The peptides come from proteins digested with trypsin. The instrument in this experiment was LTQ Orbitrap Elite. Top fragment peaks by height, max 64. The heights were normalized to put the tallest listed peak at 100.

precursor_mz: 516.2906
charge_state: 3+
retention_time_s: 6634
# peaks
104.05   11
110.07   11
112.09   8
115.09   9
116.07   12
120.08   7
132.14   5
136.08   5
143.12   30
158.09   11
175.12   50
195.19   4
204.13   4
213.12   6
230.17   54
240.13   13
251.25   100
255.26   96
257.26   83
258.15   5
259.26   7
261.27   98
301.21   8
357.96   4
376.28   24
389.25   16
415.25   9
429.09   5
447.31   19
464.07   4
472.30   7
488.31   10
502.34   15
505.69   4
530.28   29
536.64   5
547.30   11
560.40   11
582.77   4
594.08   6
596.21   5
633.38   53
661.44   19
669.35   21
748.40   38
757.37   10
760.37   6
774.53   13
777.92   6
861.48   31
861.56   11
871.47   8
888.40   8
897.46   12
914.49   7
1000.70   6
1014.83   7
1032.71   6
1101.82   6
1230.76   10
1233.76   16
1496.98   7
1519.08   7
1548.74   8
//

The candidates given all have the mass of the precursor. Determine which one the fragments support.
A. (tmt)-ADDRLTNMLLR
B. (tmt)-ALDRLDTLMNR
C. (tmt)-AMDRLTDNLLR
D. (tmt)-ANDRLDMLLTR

D

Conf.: 99%
Peak assignments: 175.12 y1 | 389.25 y3 | 502.34 y4 | 633.38 y5 | 748.40 y6 | 861.48 y7 | 301.21 b1 | 415.25 b2 | 530.28 b3 | 914.49 b6 | 158.09 y1-NH3 | 669.35 b4-NH3 | 897.46 b6-NH3 | 104.05 immonium M | 112.09 immonium R-NH3 | 230.17 cleaved tag